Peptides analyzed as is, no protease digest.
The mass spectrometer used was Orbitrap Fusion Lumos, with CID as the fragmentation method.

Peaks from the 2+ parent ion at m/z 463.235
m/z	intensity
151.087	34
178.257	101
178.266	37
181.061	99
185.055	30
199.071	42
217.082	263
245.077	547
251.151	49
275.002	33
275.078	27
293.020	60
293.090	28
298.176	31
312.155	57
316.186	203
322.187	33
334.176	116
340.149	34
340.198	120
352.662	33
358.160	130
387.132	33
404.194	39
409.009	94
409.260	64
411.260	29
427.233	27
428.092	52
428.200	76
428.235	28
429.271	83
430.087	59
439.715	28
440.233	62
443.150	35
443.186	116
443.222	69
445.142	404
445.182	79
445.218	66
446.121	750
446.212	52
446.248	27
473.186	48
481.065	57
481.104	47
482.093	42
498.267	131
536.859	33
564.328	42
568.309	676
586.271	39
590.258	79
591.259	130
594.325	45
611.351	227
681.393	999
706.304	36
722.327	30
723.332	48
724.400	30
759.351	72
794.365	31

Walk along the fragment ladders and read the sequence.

The precursor sits at m/z 463.235 with charge 2+, so the neutral mass is 924.455 Da.

The y-ion series, read from the C-terminus, with a start of 19.018 (water plus a proton):
y(n) 340.198: +321.180 = a gap, not read here
y(n) 568.309: +228.111 = a gap that may be D + L/I, or E + V, or M + P (this step gives no order)
y(n) 681.393: +113.084 = L/I
Subtracting the last y ion from MH+: 244.07 = a gap that may be D + E, or M(+15.99) + P (this step gives no order)

Series: b; read from: N-terminus; start: a proton (1.007):
b2 245.077: +244.070 = a gap that may be D + E, or M(+15.99) + P (this step gives no order)
b3 358.160: +113.083 = L/I
b4 473.186: +115.026 = D
b5 586.271: +113.085 = L/I
b6 723.332: +137.061 = H
b7 794.365: +71.033 = A
Taking water and the last b ion from MH+ leaves 113.09 = L/I

Putting the steps together: [244.070]LDLHAL. This is not a full sequence. Read L as L or I.

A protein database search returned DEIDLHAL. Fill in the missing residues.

244.070 = DE (calculated 244.070)
The peptide's calculated mass is 924.455 Da.

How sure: very strong
Annotation: 340.198 y3, 568.309 y5, 681.393 y6, 245.077 b2, 358.160 b3, 473.186 b4, 586.271 b5, 723.332 b6, 794.365 b7, 322.187 y3-H2O, 340.149 b3-H2O, 217.082 a2, 251.151 internal-LH